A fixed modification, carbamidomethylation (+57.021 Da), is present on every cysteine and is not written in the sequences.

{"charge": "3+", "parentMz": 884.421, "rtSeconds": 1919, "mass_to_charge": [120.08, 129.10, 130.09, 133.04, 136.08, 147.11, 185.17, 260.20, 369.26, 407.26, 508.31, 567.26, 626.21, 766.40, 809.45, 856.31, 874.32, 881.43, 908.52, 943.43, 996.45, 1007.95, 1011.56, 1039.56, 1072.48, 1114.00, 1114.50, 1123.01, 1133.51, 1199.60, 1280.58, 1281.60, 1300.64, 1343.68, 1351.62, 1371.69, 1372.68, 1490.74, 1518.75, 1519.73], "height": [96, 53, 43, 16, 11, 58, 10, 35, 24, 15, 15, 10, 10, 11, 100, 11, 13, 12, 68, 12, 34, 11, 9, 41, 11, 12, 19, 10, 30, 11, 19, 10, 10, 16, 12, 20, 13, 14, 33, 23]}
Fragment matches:
mz,ion
147.11,y1
260.20,y2
407.26,y3
508.31,y4
766.40,y6
881.43,y7
996.45,y8
1133.51,y9
567.26,y9^2
1280.58,y10
1351.62,y11
369.26,b3
809.45,b7
908.52,b8
1039.56,b9
1199.60,b10
1300.64,b11
1371.69,b12
1518.75,b13
943.43,b16^2
1007.95,b17^2
1072.48,b18^2
1123.01,b19^2
129.10,y1-H2O
130.09,y1-NH3
1114.00,b19-H2O^2
1114.50,b19-NH3^2
185.17,a2
1011.56,a9
1343.68,a12
1490.74,a13
120.08,F immonium
133.04,C(cam) immonium
Best match: LVRPEVDVMCTAFHDN[Deamidated]EETFLK [confident]
Calculated mass: 2650.2407 Da
Measured neutral mass: 2650.241 Da
Residues the ladder does not order: L1-R3, P4-D7

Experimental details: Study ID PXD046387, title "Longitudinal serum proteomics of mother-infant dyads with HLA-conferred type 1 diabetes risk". organism=Homo sapiens. Recorded for this sample: material: serum; clinical group: HLA-conferred type 1 diabetes risk; time: time of delivery. The protein sample was treated with trypsin for digestion. These are HCD spectra acquired on Q Exactive HF.